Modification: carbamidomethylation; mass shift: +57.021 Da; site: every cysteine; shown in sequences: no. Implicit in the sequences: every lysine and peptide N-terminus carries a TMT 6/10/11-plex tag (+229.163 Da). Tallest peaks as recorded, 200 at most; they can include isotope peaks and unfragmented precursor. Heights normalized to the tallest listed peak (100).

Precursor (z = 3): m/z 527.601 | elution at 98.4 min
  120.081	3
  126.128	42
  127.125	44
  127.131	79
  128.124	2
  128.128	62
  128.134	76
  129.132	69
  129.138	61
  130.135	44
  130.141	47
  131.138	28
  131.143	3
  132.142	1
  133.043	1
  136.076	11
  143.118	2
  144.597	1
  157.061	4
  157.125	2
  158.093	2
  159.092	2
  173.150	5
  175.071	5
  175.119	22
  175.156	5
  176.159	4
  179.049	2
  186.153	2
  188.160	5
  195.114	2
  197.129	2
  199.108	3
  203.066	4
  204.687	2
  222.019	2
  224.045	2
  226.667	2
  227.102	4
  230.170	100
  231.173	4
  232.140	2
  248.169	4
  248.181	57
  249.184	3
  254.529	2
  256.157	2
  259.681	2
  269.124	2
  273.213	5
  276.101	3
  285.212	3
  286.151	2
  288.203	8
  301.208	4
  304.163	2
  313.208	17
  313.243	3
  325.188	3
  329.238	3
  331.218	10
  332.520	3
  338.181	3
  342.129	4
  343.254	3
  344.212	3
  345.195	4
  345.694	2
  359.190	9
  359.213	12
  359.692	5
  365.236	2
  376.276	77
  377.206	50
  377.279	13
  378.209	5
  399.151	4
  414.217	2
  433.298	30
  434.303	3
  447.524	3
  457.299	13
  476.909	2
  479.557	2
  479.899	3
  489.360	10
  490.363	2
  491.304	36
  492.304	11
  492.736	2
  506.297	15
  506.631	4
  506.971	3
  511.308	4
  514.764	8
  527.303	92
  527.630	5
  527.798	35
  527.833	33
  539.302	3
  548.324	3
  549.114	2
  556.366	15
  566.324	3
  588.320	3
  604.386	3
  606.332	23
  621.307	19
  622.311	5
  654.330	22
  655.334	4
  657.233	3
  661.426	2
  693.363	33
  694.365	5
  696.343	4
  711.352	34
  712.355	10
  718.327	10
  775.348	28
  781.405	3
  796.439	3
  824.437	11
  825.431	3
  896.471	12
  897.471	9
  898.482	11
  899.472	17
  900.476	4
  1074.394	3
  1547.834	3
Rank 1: M[Oxidation]PEDGLSDDK
Chance of being right: 99%
PTMs: oxidation on M1
Molecular formula: C60[13C]8H111N13[15N]2O25S
Intensity explained: 61%
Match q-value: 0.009
Protein match: Caldesmon (CALD1, Q05682)
Protein positions: 622-631
Stretches of unproven order: P2-D4
Peak identities: 376.28 is y1 +K | 491.30 is y2 +D | 606.33 is y3 +D | 693.36 is y4 +S | 377.21 is b1 +M[Oxidation] | 718.33 is b4 +PED | 775.35 is b5 +G | 588.32 is y3-H2O | 338.18 is y4-H2O++ | 539.30 is b3-CH4SO | 654.33 is b4-CH4SO | 711.35 is b5-CH4SO | 824.44 is b6-CH4SO | 342.13 is internal-PED | 399.15 is internal-PEDG | 230.17 is whole tag | 126.13 is tag reporter | 127.13 is tag reporter | 127.13 is tag reporter | 128.12 is tag reporter | 128.13 is tag reporter | 128.13 is tag reporter | 129.13 is tag reporter | 129.14 is tag reporter | 130.14 is tag reporter | 130.14 is tag reporter | 131.14 is tag reporter | 131.14 is tag reporter | 132.14 is tag reporter M+1 | 231.17 is whole tag M+1 | 377.28 is y1 M+1 | 378.21 is b1 M+1 | 492.30 is y2 M+1 | 655.33 is b4-CH4SO M+1 | 694.37 is y4 M+1 | 712.36 is b5-CH4SO M+1

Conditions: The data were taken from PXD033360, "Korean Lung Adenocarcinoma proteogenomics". Species of origin: Homo sapiens. Sample conditions: material: lung tissue; clinical group: never-smoker lung adenocarcinoma without EGFR or ALK alteration; extract: tryptic peptides, high-pH reversed-phase fraction, global proteome; fraction: 6. Digestion was done with trypsin. Instrument: Q Exactive (fragmentation by HCD).